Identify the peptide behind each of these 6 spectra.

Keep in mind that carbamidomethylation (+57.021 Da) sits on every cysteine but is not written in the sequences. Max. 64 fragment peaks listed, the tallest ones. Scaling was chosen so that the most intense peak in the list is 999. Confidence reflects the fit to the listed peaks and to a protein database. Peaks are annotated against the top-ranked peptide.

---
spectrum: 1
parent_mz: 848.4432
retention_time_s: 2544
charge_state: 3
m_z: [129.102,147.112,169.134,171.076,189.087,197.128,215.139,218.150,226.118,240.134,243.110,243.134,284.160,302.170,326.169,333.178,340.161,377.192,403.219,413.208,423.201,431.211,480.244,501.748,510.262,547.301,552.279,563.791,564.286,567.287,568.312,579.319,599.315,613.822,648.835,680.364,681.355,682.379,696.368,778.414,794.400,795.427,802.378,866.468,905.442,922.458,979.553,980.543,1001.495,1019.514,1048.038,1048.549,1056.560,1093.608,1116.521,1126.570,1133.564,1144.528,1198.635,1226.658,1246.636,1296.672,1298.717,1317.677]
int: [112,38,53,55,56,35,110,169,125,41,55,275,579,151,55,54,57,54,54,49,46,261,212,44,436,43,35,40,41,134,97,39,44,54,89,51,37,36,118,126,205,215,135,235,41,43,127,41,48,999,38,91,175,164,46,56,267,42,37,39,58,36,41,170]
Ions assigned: y(9) (1019.51), y(9)^2 (510.26), y(10) (1133.56), b(16)-H2O^2 (866.47), y(4) (480.24), y(7) (794.40), y(2) (218.15), y(10)^2 (567.29), int PQ (226.12), y(1)-H2O (129.10), int NPQ (340.16), int NQ (243.11), y(3) (333.18), y(6) (680.36), y(9)-H2O (1001.50), y(10)-NH3 (1116.52), y(9)-NH3^2 (501.75), y(8) (922.46), y(8)-NH3 (905.44), y(5) (579.32), y(1) (147.11)
Best match: [+42.0106]-RLIGDAAKNQVAMNPQNTVFDAK
Posterior probability: 85%
Not ruled out: none found
Chemical formula: C109H179N33O35S
Source protein: Heat shock 70 kDa protein 1-like (HSPA1L, P34931)

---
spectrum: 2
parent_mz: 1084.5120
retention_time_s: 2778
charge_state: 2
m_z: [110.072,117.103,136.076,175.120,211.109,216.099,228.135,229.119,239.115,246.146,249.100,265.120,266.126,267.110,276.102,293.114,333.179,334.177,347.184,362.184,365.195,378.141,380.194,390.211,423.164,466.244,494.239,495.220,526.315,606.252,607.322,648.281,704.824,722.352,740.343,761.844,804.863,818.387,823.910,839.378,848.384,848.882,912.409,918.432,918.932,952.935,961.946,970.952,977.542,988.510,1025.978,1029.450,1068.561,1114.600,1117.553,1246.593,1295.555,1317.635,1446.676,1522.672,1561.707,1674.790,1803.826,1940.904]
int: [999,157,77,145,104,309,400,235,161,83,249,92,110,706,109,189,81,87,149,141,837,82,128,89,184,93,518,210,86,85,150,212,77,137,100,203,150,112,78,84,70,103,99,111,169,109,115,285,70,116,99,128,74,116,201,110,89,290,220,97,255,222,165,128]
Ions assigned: immonium H (110.07), b(3) (365.20), int HE (267.11), b(4) (494.24), b(2) (228.14), int SQ (216.10), y(12) (1317.64), y(17)^2 (970.95), y(14) (1561.71), int HE-H2O (249.10), y(2)-NH3 (229.12), y(15) (1674.79), y(13) (1446.68), int HELD (495.22), b(13)^2 (761.84), y(10) (1117.55), b(16)^2+i (918.93), y(16) (1803.83), int HE-CO (239.12), b(5) (607.32), b(3)-H2O (347.18), int HEL-H2O (362.18), b(6) (722.35), int HEL (380.19), y(17) (1940.90), y(9) (988.51), b(17)^2 (961.95), b(14)^2 (818.39), b(16)^2 (918.43), int QH (266.13), y(11) (1246.59), b(17)-H2O^2 (952.94), b(2)-NH3 (211.11), b(18)^2 (1025.98), b(13) (1522.67), a(4) (466.24), y(2) (246.15), y(3) (333.18)
Best match: VQHELDEAEERADIAESQV
Posterior probability: 99%
Not ruled out: none found
Chemical formula: C89H142N26O37

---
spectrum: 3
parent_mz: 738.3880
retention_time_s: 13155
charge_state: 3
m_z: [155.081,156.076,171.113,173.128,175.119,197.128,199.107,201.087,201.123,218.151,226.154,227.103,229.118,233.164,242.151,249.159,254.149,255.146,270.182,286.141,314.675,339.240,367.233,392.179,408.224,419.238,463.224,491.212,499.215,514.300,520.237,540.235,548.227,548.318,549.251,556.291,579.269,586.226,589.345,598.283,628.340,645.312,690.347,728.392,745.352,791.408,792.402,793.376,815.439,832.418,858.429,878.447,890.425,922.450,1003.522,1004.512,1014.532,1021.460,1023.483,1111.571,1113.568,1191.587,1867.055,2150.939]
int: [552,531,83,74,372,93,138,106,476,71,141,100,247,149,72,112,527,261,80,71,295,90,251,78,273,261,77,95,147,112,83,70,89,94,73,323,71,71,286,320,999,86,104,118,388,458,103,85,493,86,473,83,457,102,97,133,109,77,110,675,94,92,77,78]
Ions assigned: y(10) (1111.57), y(1) (156.08), int VPG (254.15), y(7) (858.43), b(8) (890.43), y(6) (745.35), y(10)^2 (556.29), y(5) (598.28), y(2) (255.15), int LVPG (367.23), y(4) (499.22), int PGVLF (514.30), a(2) (249.16), y(9) (1014.53), b(6) (690.35), b(9) (1003.52), int FVDE (491.21), b(4) (520.24), int GVL (270.18), b(3) (392.18), int GIA (242.15)
Best match: YIDQGIAELVPGVLFVDEVH
Posterior probability: 99%
Not ruled out: none found
Chemical formula: C103H157N23O31
Source protein: RuvB-like 1 (RUVBL1, Q9Y265)

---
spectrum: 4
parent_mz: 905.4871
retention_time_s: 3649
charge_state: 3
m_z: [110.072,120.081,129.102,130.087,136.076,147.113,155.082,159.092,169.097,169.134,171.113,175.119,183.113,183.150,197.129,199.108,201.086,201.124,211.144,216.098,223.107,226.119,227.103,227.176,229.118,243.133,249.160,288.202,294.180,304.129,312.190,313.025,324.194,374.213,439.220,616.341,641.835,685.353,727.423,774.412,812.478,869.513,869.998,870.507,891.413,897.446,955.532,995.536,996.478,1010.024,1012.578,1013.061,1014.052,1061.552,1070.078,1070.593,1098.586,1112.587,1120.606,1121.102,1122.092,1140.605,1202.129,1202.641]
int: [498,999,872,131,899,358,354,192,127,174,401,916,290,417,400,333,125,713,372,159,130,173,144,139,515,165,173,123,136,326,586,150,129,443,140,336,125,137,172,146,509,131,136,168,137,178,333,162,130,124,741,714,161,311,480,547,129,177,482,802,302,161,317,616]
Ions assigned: immonium F (120.08), y(1) (175.12), immonium Y (136.08), y(20)^2+i (1121.10), y(18)^2 (1012.58), b(3) (312.19), y(14)^2 (812.48), y(20)^2 (1120.61), y(19)^2 (1070.08), a(2) (171.11), y(17)^2 (955.53), b(2) (199.11), y(21)^2 (1202.13), y(19)-NH3^2 (1061.55), immonium W (159.09), y(12)^2 (727.42), b(3)-H2O (294.18), y(15)^2 (869.51), y(2) (288.20)
Best match: TPLYTDNTANGIALLWAPRPFNLR
Posterior probability: 90%
Not ruled out: none found
Chemical formula: C125H192N34O34
Source protein: Pre-mRNA-processing-splicing factor 8 (PRPF8, Q6P2Q9)

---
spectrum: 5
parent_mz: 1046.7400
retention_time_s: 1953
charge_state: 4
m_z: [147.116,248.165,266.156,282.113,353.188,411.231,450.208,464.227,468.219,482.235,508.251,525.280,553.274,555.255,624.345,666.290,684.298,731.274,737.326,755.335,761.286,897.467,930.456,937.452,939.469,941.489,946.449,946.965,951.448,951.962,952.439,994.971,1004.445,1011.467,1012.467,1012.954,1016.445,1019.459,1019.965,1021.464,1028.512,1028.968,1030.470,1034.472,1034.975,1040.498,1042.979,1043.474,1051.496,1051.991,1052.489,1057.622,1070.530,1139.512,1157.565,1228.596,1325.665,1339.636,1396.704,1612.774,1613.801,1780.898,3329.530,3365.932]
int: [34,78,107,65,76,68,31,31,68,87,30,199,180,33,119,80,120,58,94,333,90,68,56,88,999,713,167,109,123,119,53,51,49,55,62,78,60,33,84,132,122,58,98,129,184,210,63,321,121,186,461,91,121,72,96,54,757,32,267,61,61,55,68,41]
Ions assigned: y(18)^2 (939.47), y(12) (1325.67), y(8) (941.49), y(13) (1396.70), y(20)^2 (1040.50), y(4) (525.28), int PPASEA (553.27), y(9) (1070.53), y(5) (624.35), int PPA (266.16), y(10) (1157.57), int PPASE (482.24), y(2) (248.17), int SPPA (353.19), y(3) (411.23), y(15) (1612.77), y(18)-H2O^2 (930.46), y(11) (1228.60), y(1) (147.12), b(8)-NH3 (1019.46), y(4)-NH3 (508.25)
Best match: [+42.0106]-RCRAHSEPLALCGETAPRDSPPASEAPASEPGYVNYTK
Posterior probability: 90%
Not ruled out: none found
Chemical formula: C177H275N53O61S2
Source protein: DDB1- and CUL4-associated factor 15 (DCAF15, Q66K64)

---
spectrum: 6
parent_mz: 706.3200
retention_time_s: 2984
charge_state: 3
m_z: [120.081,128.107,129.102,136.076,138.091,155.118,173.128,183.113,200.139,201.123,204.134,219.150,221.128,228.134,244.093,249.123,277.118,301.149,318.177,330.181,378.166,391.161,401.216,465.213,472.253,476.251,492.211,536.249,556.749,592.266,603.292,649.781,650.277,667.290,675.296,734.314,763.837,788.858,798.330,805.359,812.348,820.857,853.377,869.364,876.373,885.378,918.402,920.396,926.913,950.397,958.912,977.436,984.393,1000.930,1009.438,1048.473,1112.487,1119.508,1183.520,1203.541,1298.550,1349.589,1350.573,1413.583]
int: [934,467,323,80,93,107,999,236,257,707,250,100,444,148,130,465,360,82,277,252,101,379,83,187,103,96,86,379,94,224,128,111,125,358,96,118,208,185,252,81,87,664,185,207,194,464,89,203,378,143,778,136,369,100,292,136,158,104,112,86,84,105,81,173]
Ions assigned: a(2) (173.13), immonium F (120.08), y(17)^2 (958.91), b(2) (201.12), y(15)^2 (820.86), int TF (249.12), y(16)^2 (885.38), int TF-CO (221.13), y(5) (536.25), int FEN (391.16), y(17)-CH4SO^2 (926.91), y(9) (984.39), int FE (277.12), y(6) (667.29), y(1)-H2O (129.10), y(18)^2 (1009.44), y(3) (318.18), int AK (200.14), b(3)-H2O (330.18), y(7) (798.33), y(2) (204.13), b(2)-H2O (183.11), y(11)^2 (592.27), y(14)^2 (763.84), y(8) (869.36), y(9)-CH4SO (920.40), y(16)-H2O^2 (876.37), y(4) (465.21), y(15)-CH4SO^2 (788.86), y(16)-CH4SO^2 (853.38), y(13) (1413.58), y(10) (1112.49), int NI (228.13), y(17)-NH3^2 (950.40), y(18)-CH4SO^2 (977.44), int EN (244.09), y(6)-CH4SO (603.29), y(12)^2+i (650.28), y(11) (1183.52), y(12)^2 (649.78), y(13)-CH4SO (1349.59), y(5)-CH4SO (472.25), int TFE (378.17), y(18)-NH3^2 (1000.93), y(10)^2 (556.75), y(15)-NH3^2 (812.35), int TFEN (492.21), y(12) (1298.55), y(4)-CH4SO (401.22), y(3)-NH3 (301.15)
Best match: VTFENIDDAKDAMMAM[+15.9949]NGK
Posterior probability: 99%
Not ruled out: none found
Chemical formula: C87H141N23O32S3
Source protein: Cold-inducible RNA-binding protein (CIRBP, Q14011)

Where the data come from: The biological source of the sample is Homo sapiens. Which fragmentation method? HCD.